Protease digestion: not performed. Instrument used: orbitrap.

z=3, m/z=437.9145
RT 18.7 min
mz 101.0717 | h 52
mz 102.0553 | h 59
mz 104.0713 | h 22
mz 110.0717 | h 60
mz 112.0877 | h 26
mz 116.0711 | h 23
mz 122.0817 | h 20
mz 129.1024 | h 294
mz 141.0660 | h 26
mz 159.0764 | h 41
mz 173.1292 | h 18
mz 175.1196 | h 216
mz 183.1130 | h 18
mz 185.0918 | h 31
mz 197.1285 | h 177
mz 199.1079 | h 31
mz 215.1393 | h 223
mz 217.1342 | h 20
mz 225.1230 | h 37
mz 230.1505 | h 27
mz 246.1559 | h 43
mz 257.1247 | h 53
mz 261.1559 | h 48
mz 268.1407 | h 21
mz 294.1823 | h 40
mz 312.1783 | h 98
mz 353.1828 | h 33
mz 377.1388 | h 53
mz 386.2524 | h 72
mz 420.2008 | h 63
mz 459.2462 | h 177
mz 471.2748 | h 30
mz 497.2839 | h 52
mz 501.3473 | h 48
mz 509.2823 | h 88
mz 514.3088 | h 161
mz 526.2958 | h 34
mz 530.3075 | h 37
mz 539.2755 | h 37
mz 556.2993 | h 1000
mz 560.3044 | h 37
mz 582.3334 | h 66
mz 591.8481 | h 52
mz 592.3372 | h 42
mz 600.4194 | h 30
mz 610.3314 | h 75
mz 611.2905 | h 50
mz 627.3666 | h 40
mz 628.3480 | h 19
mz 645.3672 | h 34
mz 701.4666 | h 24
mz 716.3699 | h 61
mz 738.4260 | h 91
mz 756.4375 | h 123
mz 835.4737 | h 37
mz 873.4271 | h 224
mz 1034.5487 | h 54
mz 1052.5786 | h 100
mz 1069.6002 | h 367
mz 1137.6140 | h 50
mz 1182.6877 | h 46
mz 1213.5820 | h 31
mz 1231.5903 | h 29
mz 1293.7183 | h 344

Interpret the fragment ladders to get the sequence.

The neutral mass is 1310.722 Da for the 3+ precursor at m/z 437.9145.

y ladder as read from the C-terminus, with water plus a proton (19.018) as the base:
y1 175.1196: +156.1018 = R
y2 312.1783: +137.0587 = H
y3 459.2462: +147.0679 = F
y4 556.2993: +97.0531 = P
y? 1069.6002: +513.3009 = residues not identified by this step
y? 1182.6877: +113.0875 = L/I
Subtracting the last y ion from MH+: 129.04 = E

From a start of one proton (1.007), the b ions read from the N-terminal end:
b? 628.3480: +627.3407 = residues not identified by this step
b? 756.4375: +128.0895 = K
b? 1137.6140: +381.1765 = residues not identified by this step
From the final b ion to the whole peptide (MH+ minus water): 156.10 = R

Given the precursor mass, the b ion at 628.3480 and the y ion at 1069.6002 break bonds that are 385.21 apart: residues not identified by this step

These steps get as far as EL{385.21}KPFHR, leaving the gaps open. L stands for leucine or isoleucine, which have the same mass.

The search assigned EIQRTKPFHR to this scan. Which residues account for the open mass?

385.21: QRT, 385.207 by calculation
The peptide's calculated mass is 1310.721 Da.

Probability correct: 99%
Peak assignments: 556.2993 y4, 1069.6002 y8, 215.1393 a2, 175.1196 y1, 459.2462 y3, 514.3088 internal-QRTK, 756.4375 b6, 1052.5786 y8-NH3, 312.1783 y2, 738.4260 b6-H2O, 509.2823 b4-H2O, 610.3314 b5-H2O, 386.2524 internal-RTK, 110.0717 Imm-H, 102.0553 a1, 101.0717 Imm-Q, 591.8481 y9 2+, 1137.6140 b9, 1182.6877 y9, 835.4737 b7-H2O, 539.2755 y4-NH3, 560.3044 b9-H2O 2+, 225.1230 b2-H2O, 526.2958 y8-H2O 2+, 353.1828 b3-H2O, 471.2748 y7 2+, 230.1505 internal-TK, 112.0877 Imm-R-NH3, 628.3480 b5